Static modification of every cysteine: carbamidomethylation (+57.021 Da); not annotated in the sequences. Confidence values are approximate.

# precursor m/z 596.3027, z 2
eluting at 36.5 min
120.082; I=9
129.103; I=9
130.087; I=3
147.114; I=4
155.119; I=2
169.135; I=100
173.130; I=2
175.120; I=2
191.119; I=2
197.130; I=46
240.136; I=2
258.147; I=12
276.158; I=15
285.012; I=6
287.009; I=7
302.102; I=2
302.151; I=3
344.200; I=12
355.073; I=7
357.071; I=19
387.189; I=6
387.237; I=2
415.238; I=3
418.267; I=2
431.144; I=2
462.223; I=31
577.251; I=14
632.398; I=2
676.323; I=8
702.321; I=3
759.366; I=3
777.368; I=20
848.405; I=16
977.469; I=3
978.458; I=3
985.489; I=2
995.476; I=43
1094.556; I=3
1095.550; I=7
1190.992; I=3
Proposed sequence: PVFATVDGQ[+0.9840]EK
Certainty: secure
Other candidates: -
Calculated monoisotopic mass: 1190.5819 Da
Error: +7.5 ppm
Backbone bonds with an ion: 8 of 10
Species: Homo sapiens
Order not fixed by the main ion series: P1-V2, G8-Q9
Interpreted peaks:
147.11,y1+
276.16,y2+
462.22,y4+
577.25,y5+
676.32,y6+
777.37,y7+
848.41,y8+
995.48,y9+
197.13,b2+
344.20,b3+
415.24,b4+
129.10,y1-H2O+
130.09,y1-NH3+
258.15,y2-H2O+
387.19,y3-H2O+
977.47,y9-H2O+
978.46,y9-NH3+
169.14,a2+
302.10,internal-DGQ[+0.9840]
431.14,internal-DGQ[+0.9840]E
120.08,imm F

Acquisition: Species of origin: Homo sapiens. Digested with trypsin. Peptides were fragmented with HCD.